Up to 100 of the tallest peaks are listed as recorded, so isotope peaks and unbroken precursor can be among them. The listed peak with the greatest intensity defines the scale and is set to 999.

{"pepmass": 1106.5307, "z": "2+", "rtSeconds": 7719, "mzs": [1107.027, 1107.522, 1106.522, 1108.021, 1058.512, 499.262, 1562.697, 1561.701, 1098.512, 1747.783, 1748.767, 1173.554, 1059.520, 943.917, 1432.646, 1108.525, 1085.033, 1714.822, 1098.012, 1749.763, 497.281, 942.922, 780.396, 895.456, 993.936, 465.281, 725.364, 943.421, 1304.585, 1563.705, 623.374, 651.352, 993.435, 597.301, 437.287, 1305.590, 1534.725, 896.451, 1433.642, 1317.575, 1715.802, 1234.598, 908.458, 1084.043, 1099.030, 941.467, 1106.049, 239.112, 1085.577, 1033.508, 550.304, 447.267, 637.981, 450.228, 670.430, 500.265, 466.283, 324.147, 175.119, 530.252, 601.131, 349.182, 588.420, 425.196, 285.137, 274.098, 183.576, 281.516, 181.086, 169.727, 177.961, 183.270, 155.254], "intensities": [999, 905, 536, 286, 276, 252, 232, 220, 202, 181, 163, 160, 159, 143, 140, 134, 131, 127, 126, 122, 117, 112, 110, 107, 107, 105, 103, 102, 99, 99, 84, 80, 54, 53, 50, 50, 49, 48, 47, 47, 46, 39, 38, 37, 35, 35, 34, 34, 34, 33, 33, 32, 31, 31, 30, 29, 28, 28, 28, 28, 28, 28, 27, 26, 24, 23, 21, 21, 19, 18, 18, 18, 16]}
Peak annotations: y1 +R = 175.119; y3 +SS = 349.182; y4 +T = 450.228; y5 +F = 597.301; y6 +Q = 725.364; y8 +GL = 895.456; y9 +Y = 1058.512; y10 +D = 1173.554; y11 +M = 1304.585; y12 +Q = 1432.646; y13 +E = 1561.701; y14 +W = 1747.783; y15++ +H = 942.922; y16++ +T = 993.435; b4 = 465.281; b5 +W = 651.352; b6 +E = 780.396; b7 +Q = 908.458; b10 +MDY = 1317.575; b4-H2O = 447.267; a4 = 437.287; precursor-NH3++ = 1098.012; precursor++ = 1106.522; internal TH = 239.112; b4 iso1 = 466.283; y15++ iso1 = 943.421; y15++ iso2 = 943.917; y16++ iso1 = 993.936; y9 iso1 = 1059.520; precursor-NH3++ iso1 = 1098.512; precursor++ iso1 = 1107.027; precursor++ iso2 = 1107.522; precursor++ iso3 = 1108.021; y11 iso1 = 1305.590; y12 iso1 = 1433.642; y13 iso1 = 1562.697; y13 iso2 = 1563.705
Candidate: LLTHWEQMDYGLQFTSSR (99%)
Mods: none
Error: +2.2 ppm
Protein's organism: Homo sapiens

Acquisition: Species: Homo sapiens. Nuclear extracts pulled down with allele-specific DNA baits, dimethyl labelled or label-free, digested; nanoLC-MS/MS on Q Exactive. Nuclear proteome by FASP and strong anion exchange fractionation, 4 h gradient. Experimental condition: strain: LoVo. The enzyme used for digestion was trypsin. Tandem mass spectra were obtained by HCD.